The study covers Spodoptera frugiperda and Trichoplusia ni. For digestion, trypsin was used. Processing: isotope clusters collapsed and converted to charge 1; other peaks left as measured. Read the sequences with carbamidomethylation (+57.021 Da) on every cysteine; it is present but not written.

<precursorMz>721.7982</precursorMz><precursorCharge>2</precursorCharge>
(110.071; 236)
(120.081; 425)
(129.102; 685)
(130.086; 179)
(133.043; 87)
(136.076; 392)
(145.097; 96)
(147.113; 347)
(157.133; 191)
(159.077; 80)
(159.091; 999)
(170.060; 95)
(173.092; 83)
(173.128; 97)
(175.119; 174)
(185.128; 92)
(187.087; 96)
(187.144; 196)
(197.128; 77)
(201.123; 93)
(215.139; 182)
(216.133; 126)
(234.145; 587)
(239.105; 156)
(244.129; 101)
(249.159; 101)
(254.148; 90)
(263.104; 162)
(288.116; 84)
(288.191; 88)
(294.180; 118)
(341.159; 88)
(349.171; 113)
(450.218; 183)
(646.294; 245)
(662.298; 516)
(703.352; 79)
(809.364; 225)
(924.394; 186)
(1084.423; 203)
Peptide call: ATWCDFPDSESK
Probability: 99%
PTMs: only the fixed ones | Chemical formula: C62H87N15O23S | Monoisotopic mass: 1441.5820 Da | Cleavages seen: 8 of 11 | Observed mass: 1441.582 Da | Residues whose order the peaks leave open: A1-T2, P7-D8, S9-E10
Peak labels: 120.081 (imm(F)), 129.102 (y1-H2O), 130.086 (y1-NH3), 133.043 (imm(C(cam))), 145.097 (a2), 147.113 (y1), 159.091 (imm(W)), 173.092 (b2), 216.133 (y2-H2O), 234.145 (y2), 263.104 (DF internal), 341.159 (b3-H2O), 450.218 (y4), 662.298 (y6), 809.364 (y7), 924.394 (y8), 1084.423 (y9)